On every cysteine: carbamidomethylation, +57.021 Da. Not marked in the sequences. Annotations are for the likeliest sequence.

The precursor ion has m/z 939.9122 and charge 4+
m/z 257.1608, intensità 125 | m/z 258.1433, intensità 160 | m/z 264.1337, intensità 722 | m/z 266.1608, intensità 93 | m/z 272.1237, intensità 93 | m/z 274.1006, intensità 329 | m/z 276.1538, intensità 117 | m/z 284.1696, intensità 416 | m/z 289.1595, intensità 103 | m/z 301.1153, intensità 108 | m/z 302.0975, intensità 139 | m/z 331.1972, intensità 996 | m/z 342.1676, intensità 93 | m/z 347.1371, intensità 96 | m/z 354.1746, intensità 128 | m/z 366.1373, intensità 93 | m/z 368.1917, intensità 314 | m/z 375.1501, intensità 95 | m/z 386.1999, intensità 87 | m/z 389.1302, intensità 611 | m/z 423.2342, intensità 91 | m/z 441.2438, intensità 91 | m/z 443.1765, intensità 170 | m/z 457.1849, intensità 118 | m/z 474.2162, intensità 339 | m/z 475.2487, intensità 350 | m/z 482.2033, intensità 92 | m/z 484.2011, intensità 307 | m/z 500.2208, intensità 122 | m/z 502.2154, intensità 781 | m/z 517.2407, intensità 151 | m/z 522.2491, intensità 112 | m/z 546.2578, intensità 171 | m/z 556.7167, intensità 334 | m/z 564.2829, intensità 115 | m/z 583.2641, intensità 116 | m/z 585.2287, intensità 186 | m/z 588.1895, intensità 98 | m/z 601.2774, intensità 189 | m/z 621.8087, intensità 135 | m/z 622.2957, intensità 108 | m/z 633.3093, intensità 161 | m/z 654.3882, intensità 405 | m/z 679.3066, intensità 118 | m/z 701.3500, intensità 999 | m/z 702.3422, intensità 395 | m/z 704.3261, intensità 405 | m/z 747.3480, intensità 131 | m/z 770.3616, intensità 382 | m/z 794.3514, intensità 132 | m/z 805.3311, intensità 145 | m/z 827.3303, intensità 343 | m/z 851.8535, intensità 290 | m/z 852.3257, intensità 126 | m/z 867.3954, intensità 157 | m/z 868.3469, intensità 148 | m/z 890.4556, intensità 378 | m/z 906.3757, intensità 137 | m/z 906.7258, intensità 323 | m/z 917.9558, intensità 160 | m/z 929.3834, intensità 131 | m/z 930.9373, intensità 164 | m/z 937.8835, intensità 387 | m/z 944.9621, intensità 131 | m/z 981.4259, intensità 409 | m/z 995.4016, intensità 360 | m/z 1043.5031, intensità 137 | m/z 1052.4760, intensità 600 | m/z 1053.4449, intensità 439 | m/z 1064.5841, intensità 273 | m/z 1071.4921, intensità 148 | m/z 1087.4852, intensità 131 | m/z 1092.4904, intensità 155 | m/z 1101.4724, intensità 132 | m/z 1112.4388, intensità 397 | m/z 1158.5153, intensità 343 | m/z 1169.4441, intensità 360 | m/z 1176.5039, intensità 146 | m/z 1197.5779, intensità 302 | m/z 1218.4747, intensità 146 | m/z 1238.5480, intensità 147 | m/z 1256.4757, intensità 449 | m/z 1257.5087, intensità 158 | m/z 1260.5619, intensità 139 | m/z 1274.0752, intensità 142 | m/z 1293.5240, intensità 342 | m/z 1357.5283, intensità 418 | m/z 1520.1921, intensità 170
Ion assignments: 331.20 is y3 +PSK | 475.25 is y5 +GS | 701.35 is y7 +PE | 868.35 is y8 +S(ph) | 1112.44 is y10 +PM(ox) | 556.72 is y10²⁺ | 1169.44 is y11 +G | 585.23 is y11²⁺ | 1256.48 is y12 +S | 1357.53 is y13 +T | 1274.08 is y24²⁺ | 258.14 is b3 +GLS | 386.20 is b4 +Q | 517.24 is b5 +M | 342.17 is y7-H2O²⁺ | 770.36 is y8-H3PO4 | 1071.49 is y11-H3PO4 | 1158.52 is y12-H3PO4 | 1293.52 is y13-CH4SO | 1520.19 is y30-H3PO4²⁺ | 368.19 is b4-H2O | 500.22 is b5-NH3 | 272.12 is SPS internal | 274.10 is SAD internal | 347.14 is SQM internal | 375.15 is TSAD internal | 474.22 is DKTE internal
Peptide: GLSQMTTSADTDVDTSKDKTESVTSGPM(ox)S(ph)PEGSPSK at M+2 - leaning, 70%; alternatively GLSQMTTSADTDVDTSKDKTESVTSGP(ox)MS(ph)PEGSPSK at M+2 - doubtful, 15%
The doubt is over which residue is modified.
Protein match: Adducin 2 (ADD2, F7CGX1)
Organism: Macaca mulatta
Observed mass: 3755.620 Da (M+2 peak)

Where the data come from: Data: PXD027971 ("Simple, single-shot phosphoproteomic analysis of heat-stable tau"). The study covers Macaca mulatta and Rattus norvegicus. Recorded for this sample: material: dorsolateral prefrontal cortex; time: 19.5 years of age; age group: aged, low tau phosphorylation; extract: heat-stable fraction, TiO2 phosphopeptide enrichment. The digesting enzyme was trypsin. Recorded on Q Exactive.